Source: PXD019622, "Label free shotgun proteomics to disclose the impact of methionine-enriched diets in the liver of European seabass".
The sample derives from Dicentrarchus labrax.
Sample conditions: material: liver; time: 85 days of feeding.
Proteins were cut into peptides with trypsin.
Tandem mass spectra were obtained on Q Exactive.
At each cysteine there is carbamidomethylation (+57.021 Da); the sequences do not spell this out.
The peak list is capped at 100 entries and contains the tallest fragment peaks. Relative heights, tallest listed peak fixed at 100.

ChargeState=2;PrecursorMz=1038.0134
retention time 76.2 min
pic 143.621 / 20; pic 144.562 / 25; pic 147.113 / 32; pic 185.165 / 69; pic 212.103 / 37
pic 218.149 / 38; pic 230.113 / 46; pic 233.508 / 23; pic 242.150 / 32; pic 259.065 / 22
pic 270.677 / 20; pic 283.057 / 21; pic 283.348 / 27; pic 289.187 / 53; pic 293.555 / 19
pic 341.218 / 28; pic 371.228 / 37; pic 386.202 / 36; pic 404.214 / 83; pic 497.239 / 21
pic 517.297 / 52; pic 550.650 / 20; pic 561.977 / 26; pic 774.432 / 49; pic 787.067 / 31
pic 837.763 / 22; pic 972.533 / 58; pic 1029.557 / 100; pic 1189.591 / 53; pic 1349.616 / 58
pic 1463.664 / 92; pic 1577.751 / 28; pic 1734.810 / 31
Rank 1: VIQTGLNCCGPTGTVIDAAK
Estimated confidence: 99%
Elemental formula: C86H147N25O30S2
Calculated mass: 2074.0187 Da
Share of listed intensity explained: 75%
Protein: Tetraspanin (cd9a, A0A8P4G168)
Species: Dicentrarchus labrax
Precursor neutral mass: 2074.012 Da
Fragment assignments:
  147.11 y1
  185.17 a2
  212.10 internal QT-18
  218.15 y2
  230.11 internal QT
  242.15 internal IQ
  289.19 y3
  341.22 b3
  371.23 internal GTVI
  386.20 y4-18
  404.21 y4
  517.30 y5
  774.43 y8
  972.53 y10
  1029.56 y11
  1189.59 y12
  1349.62 y13
  1463.66 y14
  1734.81 y17